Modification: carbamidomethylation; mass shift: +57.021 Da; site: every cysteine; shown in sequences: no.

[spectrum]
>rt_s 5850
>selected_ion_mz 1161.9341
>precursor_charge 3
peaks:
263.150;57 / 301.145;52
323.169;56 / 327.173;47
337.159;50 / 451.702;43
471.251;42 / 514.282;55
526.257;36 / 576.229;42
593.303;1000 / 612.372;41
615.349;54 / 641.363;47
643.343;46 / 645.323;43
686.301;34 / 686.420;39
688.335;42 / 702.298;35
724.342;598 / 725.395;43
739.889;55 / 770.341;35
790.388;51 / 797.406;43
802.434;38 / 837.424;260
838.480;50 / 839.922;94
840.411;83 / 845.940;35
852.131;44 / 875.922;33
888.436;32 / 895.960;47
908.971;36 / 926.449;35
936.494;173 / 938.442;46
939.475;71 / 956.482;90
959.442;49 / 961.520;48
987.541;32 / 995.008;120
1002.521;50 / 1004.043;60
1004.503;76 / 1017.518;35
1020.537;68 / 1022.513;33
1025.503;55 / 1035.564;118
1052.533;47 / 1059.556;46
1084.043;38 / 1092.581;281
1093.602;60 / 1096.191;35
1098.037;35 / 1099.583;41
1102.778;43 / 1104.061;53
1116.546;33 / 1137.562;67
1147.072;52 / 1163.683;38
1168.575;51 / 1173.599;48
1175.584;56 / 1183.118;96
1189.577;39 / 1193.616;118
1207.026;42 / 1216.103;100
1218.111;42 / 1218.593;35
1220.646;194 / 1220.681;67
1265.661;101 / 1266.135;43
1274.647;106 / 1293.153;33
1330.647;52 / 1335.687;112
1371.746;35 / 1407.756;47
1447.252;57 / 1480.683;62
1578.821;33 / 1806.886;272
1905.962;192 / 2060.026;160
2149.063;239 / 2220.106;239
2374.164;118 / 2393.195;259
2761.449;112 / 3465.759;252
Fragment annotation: 337.159 = HQA internal, 593.303 = y5, 724.342 = y6, 837.424 = y7, 839.922 = b16 2+, 936.494 = y8, 995.008 = b20-H2O 2+, 1002.521 = b10-H2O, 1020.537 = b10, 1025.503 = y21 2+, 1035.564 = y9, 1092.581 = y10, 1137.562 = b24-NH3 2+, 1193.616 = y11, 1216.103 = b26-H2O 2+, 1266.135 = b27-NH3 2+, 1274.647 = b27 2+, 1335.687 = b13, 1578.821 = y16, 1806.886 = b18, 1905.962 = b19, 2060.026 = b21-H2O, 2149.063 = b22, 2220.106 = b23, 2374.164 = b25-H2O
Putative peptide: VAVSEVVHQASLDVDEAGVTAAAATGVVLMPFSSR (0.90)
Molecular formula: C151H247N41O51S | Calculated mass: 3482.7715 Da | Explained intensity: 53% | Cleavages seen: 15 of 34 | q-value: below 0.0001

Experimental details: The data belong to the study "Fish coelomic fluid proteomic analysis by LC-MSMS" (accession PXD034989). Digestion enzyme: trypsin. These spectra were measured on timsTOF Pro.